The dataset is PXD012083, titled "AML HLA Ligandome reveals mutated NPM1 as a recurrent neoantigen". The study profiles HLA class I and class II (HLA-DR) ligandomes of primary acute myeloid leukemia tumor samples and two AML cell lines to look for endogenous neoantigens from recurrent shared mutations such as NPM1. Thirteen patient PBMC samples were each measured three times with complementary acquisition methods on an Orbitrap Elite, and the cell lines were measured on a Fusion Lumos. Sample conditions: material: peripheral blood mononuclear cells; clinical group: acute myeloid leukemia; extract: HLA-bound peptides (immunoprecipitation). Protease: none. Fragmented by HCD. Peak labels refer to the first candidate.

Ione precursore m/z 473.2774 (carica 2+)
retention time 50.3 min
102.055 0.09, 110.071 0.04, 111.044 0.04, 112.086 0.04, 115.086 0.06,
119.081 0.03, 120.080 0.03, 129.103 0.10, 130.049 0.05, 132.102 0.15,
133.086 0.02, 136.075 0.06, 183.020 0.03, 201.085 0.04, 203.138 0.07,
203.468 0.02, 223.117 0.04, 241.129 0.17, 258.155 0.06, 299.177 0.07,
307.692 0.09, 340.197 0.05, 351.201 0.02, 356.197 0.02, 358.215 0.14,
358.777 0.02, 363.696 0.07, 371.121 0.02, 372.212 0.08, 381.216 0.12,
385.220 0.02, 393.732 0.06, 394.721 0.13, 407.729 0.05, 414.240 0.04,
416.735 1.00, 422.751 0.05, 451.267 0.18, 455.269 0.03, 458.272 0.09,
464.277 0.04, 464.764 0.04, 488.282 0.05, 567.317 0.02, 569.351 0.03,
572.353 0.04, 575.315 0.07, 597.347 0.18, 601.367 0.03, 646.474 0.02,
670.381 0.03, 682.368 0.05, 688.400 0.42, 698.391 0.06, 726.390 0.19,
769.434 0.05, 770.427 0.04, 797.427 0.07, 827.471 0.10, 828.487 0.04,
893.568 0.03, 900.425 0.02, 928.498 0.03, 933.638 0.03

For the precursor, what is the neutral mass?
Applying (m/z − 1.00728) × 2 yields 944.540 Da.

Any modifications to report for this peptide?
No, none to report.

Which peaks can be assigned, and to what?
- y6, 688.400
- b6-NH3, 726.390
- b5-NH3, 597.347
- b2-NH3, 241.129
- y1, 132.102
- y7-NH3, 827.471
- b5^2+, 307.692
- b4, 458.272
- immonium E, 102.055
- b6^2+, 372.212
- y2, 203.138
- b7-NH3, 797.427
- b6-NH3^2+, 363.696
- b5-NH3^2+, 299.177
- b2, 258.155
- y7^2+, 422.751
- b7^2+, 407.729
- y4, 488.282
- immonium R-NH3, 112.086
- precursor-NH3^2+, 464.764
- y7-NH3^2+, 414.240
- int. EA, 201.085
- precursor-H2O^2+, 464.277
- y5, 601.367
- y6-H2O, 670.381

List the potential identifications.
TRSLREAL - 99%

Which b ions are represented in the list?
b2, b4, b5, b6 and b7.